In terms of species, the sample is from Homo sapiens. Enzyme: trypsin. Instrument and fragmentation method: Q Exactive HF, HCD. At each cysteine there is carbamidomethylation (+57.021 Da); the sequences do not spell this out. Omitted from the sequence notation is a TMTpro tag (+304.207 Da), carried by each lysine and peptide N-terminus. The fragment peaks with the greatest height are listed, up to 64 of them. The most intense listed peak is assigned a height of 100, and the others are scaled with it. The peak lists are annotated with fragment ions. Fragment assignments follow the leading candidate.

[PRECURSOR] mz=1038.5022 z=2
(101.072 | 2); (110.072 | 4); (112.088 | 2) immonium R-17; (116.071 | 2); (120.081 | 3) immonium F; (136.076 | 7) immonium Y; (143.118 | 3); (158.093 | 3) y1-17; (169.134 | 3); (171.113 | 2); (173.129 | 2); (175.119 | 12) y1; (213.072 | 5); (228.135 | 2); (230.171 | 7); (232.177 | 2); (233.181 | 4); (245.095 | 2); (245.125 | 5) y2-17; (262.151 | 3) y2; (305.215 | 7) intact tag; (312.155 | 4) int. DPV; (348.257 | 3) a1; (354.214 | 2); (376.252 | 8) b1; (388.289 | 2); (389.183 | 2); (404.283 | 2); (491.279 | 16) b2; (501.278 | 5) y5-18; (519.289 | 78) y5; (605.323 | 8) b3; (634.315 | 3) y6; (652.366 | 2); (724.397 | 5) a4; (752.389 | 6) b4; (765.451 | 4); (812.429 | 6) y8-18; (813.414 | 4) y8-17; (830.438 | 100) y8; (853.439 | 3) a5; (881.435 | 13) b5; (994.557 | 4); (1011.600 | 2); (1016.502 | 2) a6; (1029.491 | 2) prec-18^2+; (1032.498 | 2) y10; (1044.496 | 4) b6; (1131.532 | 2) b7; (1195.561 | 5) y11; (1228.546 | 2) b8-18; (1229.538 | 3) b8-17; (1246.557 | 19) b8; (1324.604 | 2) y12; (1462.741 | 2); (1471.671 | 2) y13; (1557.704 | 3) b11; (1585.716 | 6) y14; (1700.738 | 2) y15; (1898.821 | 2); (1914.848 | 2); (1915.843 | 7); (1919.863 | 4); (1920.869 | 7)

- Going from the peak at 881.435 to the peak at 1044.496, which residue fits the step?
  Observed difference: 163.061. Matching residue: tyrosine (Y). Residue mass: 163.063.

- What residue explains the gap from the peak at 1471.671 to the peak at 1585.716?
  The step is 114.045; asparagine (N) has residue mass 114.043 and matches it.

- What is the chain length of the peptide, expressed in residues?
  The peptide has 16 residues.

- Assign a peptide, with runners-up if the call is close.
  ADNFEYSDPVDGSISR
How sure: high, 99%

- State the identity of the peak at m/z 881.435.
  The ion at m/z 881.435 is b5, corresponding to the first 5 residues (ADNFE), charge 1+.

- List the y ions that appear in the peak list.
  y1, y2, y5, y6, y8, y10, y11, y12, y13, y14 and y15.

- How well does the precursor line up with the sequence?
  We calculate m/z 1038.4957, so the error is +6.3 ppm.

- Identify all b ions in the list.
  b1, b2, b3, b4, b5, b6, b7, b8 and b11.